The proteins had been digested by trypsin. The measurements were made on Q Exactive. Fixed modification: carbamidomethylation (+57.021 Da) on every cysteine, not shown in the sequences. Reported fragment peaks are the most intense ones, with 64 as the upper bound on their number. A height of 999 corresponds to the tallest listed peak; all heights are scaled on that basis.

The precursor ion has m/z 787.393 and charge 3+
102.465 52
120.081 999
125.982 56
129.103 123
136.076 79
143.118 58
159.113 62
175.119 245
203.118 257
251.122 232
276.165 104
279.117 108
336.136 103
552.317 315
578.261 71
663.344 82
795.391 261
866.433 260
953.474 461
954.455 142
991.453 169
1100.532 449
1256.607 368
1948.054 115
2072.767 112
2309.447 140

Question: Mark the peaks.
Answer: 175.119: y1; 276.165: y2; 552.317: y4; 795.391: y6; 866.433: y7; 953.474: y8; 1100.532: y9; 1256.607: y11; 279.117: b2; 336.136: b3; 578.261: b5; 991.453: b9; 663.344: y5-H2O; 251.122: a2; 120.081: F immonium; 136.076: Y immonium

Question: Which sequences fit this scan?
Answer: {"FMGIEGENLIGVFSANEYLTR": "99%"}

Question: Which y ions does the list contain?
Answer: y1, y2, y4, y6, y7, y8, y9 and y11.